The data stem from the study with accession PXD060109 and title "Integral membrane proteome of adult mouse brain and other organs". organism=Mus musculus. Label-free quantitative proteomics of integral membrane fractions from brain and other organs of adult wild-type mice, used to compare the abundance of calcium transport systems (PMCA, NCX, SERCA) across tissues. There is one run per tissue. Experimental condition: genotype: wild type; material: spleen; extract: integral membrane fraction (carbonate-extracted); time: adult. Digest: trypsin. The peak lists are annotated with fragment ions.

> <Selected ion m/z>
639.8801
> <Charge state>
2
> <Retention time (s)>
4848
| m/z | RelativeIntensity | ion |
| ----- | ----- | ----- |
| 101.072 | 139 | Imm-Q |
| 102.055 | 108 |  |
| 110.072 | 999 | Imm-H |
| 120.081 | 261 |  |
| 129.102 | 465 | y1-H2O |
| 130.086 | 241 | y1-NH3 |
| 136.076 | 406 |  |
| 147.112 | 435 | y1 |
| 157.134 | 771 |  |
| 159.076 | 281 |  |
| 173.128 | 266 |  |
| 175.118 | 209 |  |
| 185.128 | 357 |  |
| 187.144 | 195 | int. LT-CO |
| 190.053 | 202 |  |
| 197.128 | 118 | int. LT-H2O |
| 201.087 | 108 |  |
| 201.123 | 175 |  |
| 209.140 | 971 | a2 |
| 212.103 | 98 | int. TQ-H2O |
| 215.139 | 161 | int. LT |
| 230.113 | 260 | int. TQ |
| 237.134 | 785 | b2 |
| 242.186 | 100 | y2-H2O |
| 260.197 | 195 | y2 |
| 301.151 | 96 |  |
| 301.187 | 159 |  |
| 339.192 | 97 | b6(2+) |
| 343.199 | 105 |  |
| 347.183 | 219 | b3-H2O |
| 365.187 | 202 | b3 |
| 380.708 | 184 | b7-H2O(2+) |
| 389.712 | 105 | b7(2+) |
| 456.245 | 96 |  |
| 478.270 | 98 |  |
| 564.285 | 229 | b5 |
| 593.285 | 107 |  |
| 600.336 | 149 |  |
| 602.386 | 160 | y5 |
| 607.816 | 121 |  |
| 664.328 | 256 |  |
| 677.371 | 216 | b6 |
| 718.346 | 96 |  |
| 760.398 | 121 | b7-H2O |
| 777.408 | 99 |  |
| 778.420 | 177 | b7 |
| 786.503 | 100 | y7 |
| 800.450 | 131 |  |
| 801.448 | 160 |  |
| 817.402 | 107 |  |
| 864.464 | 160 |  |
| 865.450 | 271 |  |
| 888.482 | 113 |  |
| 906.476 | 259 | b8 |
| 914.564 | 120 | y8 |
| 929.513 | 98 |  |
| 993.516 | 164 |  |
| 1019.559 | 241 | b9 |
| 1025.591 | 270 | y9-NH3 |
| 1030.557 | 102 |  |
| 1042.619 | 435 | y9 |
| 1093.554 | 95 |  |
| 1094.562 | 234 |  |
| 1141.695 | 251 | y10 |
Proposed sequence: HVQQALTQLLK
Confidence in the match: secure
Molecular formula: C57H99N17O16
Mass error: +0.1 ppm
Share of listed intensity explained: 58%
Taxon: Mus musculus
Stretches of unproven order: none
Another precursor seems to contribute: AITGASLADIM[Oxidation]AK, 2+, precursor 639.34. Ions: b2 185.128, b4 343.199, y4 478.270, y6 664.328, y11 1093.554